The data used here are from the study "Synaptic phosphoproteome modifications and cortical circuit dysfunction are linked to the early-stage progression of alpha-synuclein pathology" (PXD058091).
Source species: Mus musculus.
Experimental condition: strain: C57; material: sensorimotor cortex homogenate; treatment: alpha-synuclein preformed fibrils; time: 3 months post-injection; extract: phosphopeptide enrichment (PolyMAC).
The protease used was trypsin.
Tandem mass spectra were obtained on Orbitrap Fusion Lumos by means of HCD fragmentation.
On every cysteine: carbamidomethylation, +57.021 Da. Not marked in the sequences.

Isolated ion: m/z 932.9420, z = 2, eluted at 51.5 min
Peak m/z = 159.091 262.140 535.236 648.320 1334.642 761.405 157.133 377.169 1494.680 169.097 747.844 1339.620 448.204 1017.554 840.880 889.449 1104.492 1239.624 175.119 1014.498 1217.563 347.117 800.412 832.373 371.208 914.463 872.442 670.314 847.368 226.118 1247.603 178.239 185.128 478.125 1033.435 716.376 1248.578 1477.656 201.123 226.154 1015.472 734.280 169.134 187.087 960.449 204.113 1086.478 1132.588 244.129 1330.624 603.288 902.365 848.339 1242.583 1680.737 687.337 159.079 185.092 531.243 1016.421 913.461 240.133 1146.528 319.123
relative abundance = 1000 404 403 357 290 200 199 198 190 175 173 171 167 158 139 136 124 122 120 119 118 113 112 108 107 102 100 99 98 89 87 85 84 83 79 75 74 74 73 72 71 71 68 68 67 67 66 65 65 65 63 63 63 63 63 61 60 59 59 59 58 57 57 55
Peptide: ALWCSDDKQILSADDK
Estimated confidence: confident, 99%
Formula: C79H125N21O29S | Theoretical neutral mass: 1863.8673 Da | Precursor error: +1.2 ppm | Bond coverage: 13 of 15 | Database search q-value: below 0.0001 | Protein: Serine-threonine kinase receptor-associated protein (Strap, Q9Z1Z2) | Protein positions: 149-164 | Residues the ladder does not order: A1-L2, D15-K16
Labelled peaks: a2 = 157.133, imm. W = 159.091, b2 = 185.128, int LS = 201.123, y2-H2O = 244.129, y2 = 262.140, int WC-CO = 319.123, int WC = 347.117, b3 = 371.208, y3 = 377.169, y4 = 448.204, int CSDD = 478.125, b4 = 531.243, y5 = 535.236, y6 = 648.320, y13²⁺ = 747.844, y7 = 761.405, y14-NH3²⁺ = 832.373, y14²⁺ = 840.880, b7 = 848.339, y8-NH3 = 872.442, y8 = 889.449, y9 = 1017.554, b9-H2O = 1086.478, b9 = 1104.492, y10 = 1132.588, b10 = 1217.563, y11 = 1247.603, b11 = 1330.624, y12 = 1334.642, y13-NH3 = 1477.656, y13 = 1494.680, y14 = 1680.737